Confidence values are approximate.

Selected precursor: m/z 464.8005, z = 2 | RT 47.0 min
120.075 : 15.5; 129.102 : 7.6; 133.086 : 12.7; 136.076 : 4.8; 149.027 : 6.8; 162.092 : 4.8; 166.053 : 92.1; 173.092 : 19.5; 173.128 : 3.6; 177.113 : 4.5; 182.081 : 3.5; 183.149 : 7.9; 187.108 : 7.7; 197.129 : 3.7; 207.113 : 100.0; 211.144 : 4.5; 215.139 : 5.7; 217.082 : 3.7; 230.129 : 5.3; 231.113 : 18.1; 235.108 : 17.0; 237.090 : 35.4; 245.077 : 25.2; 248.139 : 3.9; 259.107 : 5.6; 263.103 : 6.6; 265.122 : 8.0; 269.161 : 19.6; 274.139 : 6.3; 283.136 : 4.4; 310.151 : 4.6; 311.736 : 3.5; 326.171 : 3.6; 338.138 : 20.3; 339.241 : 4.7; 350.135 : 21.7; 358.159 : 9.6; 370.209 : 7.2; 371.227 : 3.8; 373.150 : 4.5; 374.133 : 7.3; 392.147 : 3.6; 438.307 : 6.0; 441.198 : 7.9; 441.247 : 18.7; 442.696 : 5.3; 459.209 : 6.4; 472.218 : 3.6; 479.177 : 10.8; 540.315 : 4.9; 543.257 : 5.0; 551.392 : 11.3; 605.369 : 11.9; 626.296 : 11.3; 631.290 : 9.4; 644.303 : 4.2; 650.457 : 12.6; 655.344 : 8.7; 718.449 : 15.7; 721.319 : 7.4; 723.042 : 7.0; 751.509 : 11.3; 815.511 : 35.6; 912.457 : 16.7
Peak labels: 166.05 [y1] | 183.15 [a2] | 211.14 [b2] | 265.12 [y2] | 339.24 [int(PLK)] | 438.31 [int(PLKV)] | 551.39 [b5] | 605.37 [y5] | 650.46 [int(PLKVIV)] | 718.45 [y6] | 751.51 [y7-CH4SO] | 815.51 [y7]
Top candidate: LPLKVIVM[+15.9949]
Reliability: high
Also possible: -
Modified residues: oxidation on M8 | Molecular formula: C44H81N9O10S | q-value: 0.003 | Protein match: ATP-dependent RNA helicase DHX33 (DHX33, Q9H6R0) | Neutral mass: 927.586 Da

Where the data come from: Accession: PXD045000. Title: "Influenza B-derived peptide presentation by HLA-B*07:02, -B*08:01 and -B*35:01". Material from Homo sapiens was analysed. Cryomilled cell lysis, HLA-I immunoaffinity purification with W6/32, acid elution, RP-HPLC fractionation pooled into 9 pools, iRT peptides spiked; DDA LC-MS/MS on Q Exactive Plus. Sample conditions: strain: C1R.B*35:01; material: B-lymphoblastoid cells; genotype: transfected with HLA-B*35:01; treatment: uninfected; extract: HLA class I peptides immunopurified with W6/32 antibody; fraction: pool 9. There was no protease digestion in this experiment.